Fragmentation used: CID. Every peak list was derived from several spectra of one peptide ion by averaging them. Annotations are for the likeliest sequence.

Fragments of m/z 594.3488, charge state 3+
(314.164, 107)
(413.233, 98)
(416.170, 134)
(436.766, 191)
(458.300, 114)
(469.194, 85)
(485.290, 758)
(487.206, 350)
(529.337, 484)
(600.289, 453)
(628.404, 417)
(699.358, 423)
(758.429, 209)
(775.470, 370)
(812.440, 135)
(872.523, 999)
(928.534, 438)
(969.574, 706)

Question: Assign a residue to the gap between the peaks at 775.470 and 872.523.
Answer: Peak-to-peak difference 97.053; matches proline (P), residue mass 97.053.

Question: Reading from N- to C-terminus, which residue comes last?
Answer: Arginine [R].

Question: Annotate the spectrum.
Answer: 458.300 y4 | 529.337 y5 | 628.404 y6 | 775.470 y7 | 872.523 y8 | 436.766 y8++ | 969.574 y9 | 485.290 y9++ | 416.170 b4 | 487.206 b5 | 600.289 b6 | 699.358 b7 | 812.440 b8 | 469.194 b5-H2O | 314.164 int(EAI) | 413.233 int(EAIV)

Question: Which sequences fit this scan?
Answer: SAQEAIVLPPFVAIAVR
Certainty: 0.99
Alternative assignments: -